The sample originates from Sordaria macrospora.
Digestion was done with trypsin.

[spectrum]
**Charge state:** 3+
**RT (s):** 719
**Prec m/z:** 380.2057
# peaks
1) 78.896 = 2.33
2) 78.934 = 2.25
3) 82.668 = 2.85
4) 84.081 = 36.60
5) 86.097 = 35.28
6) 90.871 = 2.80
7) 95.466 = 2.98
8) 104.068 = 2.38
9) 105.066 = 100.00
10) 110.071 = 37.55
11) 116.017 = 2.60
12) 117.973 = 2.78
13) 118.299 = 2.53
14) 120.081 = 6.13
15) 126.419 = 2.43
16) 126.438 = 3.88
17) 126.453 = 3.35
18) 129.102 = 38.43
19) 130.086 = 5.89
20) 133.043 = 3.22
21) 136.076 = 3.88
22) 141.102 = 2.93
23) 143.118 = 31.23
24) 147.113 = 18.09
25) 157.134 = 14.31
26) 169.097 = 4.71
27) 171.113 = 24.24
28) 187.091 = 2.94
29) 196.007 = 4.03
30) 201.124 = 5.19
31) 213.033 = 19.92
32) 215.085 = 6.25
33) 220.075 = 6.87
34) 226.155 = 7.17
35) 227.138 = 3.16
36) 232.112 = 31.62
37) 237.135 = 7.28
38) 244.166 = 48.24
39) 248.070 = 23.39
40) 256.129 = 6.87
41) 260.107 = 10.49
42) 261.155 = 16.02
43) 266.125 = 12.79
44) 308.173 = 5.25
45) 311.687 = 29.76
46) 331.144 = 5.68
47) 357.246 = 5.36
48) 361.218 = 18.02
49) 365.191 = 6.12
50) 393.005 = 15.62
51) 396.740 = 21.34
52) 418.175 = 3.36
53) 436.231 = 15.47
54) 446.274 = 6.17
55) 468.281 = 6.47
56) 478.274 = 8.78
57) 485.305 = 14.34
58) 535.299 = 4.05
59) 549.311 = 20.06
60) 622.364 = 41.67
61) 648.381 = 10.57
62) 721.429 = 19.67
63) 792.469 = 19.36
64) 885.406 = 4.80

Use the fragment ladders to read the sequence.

The precursor m/z of 380.2057 at charge 3+ translates to a neutral mass of 1137.595 Da.

y ladder, starting at 19.018 for water plus a proton, read from the C-terminus:
y1 147.113: +128.095 = K
y2 244.166: +97.053 = P
y3 357.246: +113.080 = L/I
y4 485.305: +128.059 = Q
y5 622.364: +137.059 = H
y6 721.429: +99.065 = V
y7 792.469: +71.040 = A
From the final y ion to the whole peptide (MH+): 346.13 = unidentified residues

b series (read from the N-terminus; start 1.007, a proton):
b2 248.070: +247.063 = maybe C(+57.02) + S; order not shown
b4 418.175: +170.105 = maybe A + V, or G + L/I; order not shown

b 248.070 plus y 792.469 differs from the neutral mass plus two protons by 99.07 = V

These steps get as far as [gap 247.063]VAVHQLPK, leaving the gaps open. I and L are not distinguished.

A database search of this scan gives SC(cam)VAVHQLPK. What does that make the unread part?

247.063 Da is SC(cam), whose residues add up to 247.063.
Peptide mass: 1137.596 Da (calculated).

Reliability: 0.99
Marked peaks: imm K-NH3 = 84.081 | imm L/I = 86.097 | imm H = 110.071 | y1-H2O+ = 129.102 | y1-NH3+ = 130.086 | imm C(cam) = 133.043 | VA-CO internal = 143.118 | y1+ = 147.113 | VA internal = 171.113 | a2+ = 220.075 | y2-H2O+ = 226.155 | y2-NH3+ = 227.138 | C(cam)V-CO internal = 232.112 | VH internal = 237.135 | y2+ = 244.166 | b2+ = 248.070 | C(cam)V internal = 260.107 | HQ internal = 266.125 | AVH internal = 308.173 | y5++ = 311.687 | C(cam)VA internal = 331.144 | y3+ = 357.246 | y6++ = 361.218 | VHQ internal = 365.191 | y7++ = 396.740 | b4+ = 418.175 | AVHQ internal = 436.231 | y8++ = 446.274 | y4-NH3+ = 468.281 | VHQL internal = 478.274 | y4+ = 485.305 | y5+ = 622.364 | y6+ = 721.429 | y7+ = 792.469